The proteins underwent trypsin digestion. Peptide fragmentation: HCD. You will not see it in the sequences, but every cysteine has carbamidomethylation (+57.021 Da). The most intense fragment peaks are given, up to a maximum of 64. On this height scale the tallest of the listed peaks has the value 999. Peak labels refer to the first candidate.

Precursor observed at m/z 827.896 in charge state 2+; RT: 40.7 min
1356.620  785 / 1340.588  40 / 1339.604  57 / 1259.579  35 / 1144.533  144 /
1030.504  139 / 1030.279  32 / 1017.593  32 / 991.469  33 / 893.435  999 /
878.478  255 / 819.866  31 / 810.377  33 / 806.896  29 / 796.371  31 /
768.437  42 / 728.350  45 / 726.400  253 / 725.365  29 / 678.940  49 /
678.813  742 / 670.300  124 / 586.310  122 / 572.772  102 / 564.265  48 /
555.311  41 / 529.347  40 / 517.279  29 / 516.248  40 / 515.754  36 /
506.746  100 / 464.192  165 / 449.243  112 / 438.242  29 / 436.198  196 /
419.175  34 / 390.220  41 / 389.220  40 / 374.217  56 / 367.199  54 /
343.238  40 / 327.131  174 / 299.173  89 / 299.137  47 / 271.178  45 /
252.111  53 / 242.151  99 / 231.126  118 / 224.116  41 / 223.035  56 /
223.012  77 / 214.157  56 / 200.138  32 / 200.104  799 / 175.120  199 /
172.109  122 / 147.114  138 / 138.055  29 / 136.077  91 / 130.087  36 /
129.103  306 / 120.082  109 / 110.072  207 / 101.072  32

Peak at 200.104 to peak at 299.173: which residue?
gap=99.069; residue=valine (V); residue mass=99.068

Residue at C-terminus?
It is arginine (R).

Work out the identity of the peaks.
175.120  y1
374.217  y4
893.435  y8
1030.504  y9
515.754  y9++
1144.533  y10
572.772  y10++
1356.620  y12
678.813  y12++
728.350  y13++
200.104  b2
299.173  b3
564.265  y10-NH3++
1339.604  y12-NH3
670.300  y12-NH3++
172.109  a2
271.178  a3
224.116  int. NH-CO
252.111  int. NH
327.131  int. PDN
464.192  int. PDNH
110.072  imm. H
136.077  imm. Y

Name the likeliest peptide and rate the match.
1) (+43.01)-GVVPDNHPYCVGAAR | 90%

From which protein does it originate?
2-hydroxyacyl-CoA lyase 1 (HACL1, Q9UJ83), residues 252 to 266.

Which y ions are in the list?
y1, y4, y8, y9, y10, y12 and y13.